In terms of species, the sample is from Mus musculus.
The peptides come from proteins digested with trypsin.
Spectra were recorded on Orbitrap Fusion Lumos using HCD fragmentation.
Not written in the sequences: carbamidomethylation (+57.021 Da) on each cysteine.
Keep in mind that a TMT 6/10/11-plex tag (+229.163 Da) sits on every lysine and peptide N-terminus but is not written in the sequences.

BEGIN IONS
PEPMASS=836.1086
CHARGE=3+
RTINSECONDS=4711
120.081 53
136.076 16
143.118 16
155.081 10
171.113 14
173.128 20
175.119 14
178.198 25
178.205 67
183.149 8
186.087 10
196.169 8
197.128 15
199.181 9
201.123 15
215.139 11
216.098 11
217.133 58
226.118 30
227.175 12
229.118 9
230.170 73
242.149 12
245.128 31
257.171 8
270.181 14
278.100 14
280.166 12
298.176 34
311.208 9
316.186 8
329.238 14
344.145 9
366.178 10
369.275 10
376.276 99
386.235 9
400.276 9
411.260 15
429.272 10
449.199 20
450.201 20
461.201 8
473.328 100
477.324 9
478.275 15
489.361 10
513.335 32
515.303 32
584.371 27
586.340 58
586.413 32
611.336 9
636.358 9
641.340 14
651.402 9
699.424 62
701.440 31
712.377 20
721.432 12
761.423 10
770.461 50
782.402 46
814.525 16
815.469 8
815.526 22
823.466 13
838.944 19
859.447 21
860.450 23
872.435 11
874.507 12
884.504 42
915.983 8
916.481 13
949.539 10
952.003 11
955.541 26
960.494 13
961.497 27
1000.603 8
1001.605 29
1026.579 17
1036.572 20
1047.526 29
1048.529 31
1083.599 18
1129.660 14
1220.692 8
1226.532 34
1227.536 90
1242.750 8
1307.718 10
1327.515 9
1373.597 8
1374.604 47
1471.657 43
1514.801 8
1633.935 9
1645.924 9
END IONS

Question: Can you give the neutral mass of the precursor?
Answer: Multiplying (m/z − 1.00728) by 3 gives a neutral mass of 2505.304 Da.

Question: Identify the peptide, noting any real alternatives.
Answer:
#1 VADALANAAGHLDDLPGALSALSD, 0.99

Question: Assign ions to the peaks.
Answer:
- 329.238: b1
- 400.276: b2
- 515.303: b3
- 586.340: b4
- 699.424: b5
- 770.461: b6
- 884.504: b7
- 955.541: b8
- 1026.579: b9
- 1083.599: b10
- 782.402: b14 2+
- 838.944: b15 2+
- 915.983: b17 2+
- 230.170: cleaved tag
- 916.481: b17 2+ iso1